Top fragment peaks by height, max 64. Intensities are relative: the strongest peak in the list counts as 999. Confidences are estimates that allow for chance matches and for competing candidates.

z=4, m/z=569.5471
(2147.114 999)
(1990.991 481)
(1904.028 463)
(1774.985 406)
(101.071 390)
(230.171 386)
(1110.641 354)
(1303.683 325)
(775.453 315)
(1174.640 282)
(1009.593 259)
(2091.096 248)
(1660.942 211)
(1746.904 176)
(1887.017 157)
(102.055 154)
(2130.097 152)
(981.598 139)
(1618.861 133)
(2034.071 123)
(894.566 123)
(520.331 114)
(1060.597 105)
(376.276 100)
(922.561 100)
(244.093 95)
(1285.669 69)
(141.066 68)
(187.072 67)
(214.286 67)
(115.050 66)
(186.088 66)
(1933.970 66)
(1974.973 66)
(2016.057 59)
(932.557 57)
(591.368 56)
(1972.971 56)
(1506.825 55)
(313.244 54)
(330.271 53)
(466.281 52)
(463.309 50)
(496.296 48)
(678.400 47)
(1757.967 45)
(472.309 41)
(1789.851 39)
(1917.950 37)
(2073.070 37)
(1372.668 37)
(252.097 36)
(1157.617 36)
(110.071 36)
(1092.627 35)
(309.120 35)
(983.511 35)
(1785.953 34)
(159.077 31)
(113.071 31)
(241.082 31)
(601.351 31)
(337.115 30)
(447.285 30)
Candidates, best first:
  GAGGEENK(tmt)ENERPSAGSK(tmt) (99%)
Chemical formula: C87[13C]8H157N27[15N]2O35
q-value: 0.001
Protein: Signal recognition particle subunit SRP68 (SRP68, Q9UHB9)
Species: Homo sapiens
Stretches of unproven order: G1-A2, G4-E5
Marked peaks:
(2147.114 999) <y16>
(1990.991 481) <none>
(1904.028 463) <y13>
(1774.985 406) <y12>
(101.071 390) <a2>
(230.171 386) <whole tag>
(1110.641 354) <none>
(1303.683 325) <y10>
(775.453 315) <y6>
(1174.640 282) <y9>
(1009.593 259) <none>
(2091.096 248) <none>
(1660.942 211) <y11>
(1746.904 176) <none>
(1887.017 157) <y13-NH3>
(102.055 154) <imm E>
(2130.097 152) <y16-NH3>
(981.598 139) <none>
(1618.861 133) <none>
(2034.071 123) <none>
(894.566 123) <none>
(520.331 114) <y3>
(1060.597 105) <y8>
(376.276 100) <y1>
(922.561 100) <none>
(244.093 95) <int(EN)>
(1285.669 69) <y10-H2O>
(141.066 68) <int(SA-H2O)>
(187.072 67) <int(GE)>
(214.286 67) <none>
(115.050 66) <int(GG)>
(186.088 66) <b3>
(1933.970 66) <none>
(1974.973 66) <none>
(2016.057 59) <y14-NH3>
(932.557 57) <none>
(591.368 56) <y4>
(1972.971 56) <none>
(1506.825 55) <none>
(313.244 54) <none>
(330.271 53) <none>
(466.281 52) <y7²⁺>
(463.309 50) <y2>
(496.296 48) <none>
(678.400 47) <y5>
(1757.967 45) <y12-NH3>
(472.309 41) <int(NK(tmt))>
(1789.851 39) <none>
(1917.950 37) <none>
(2073.070 37) <y15-NH3>
(1372.668 37) <none>
(252.097 36) <none>
(1157.617 36) <y9-NH3>
(110.071 36) <none>
(1092.627 35) <none>
(309.120 35) <none>
(983.511 35) <none>
(1785.953 34) <none>
(159.077 31) <int(SA)>
(113.071 31) <none>
(241.082 31) <none>
(601.351 31) <int(ENK(tmt))>
(337.115 30) <none>
(447.285 30) <none>

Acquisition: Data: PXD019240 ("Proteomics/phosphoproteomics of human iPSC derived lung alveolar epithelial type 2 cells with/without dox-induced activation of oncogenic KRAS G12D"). The sample was prepared from Homo sapiens. The sample: strain: iPSC line with NKX2-1 GFP and SFTPC tdTomato reporters; material: iPSC-derived alveolar epithelial type 2 cells; genotype: doxycycline-inducible KRAS G12D in AAVS1; extract: whole proteome; tmt mix: doxycycline vs vehicle. Digest: trypsin. Instrument for these spectra: Q Exactive HF-X. Fragments with a clear isotope pattern were recalculated as singly charged ions.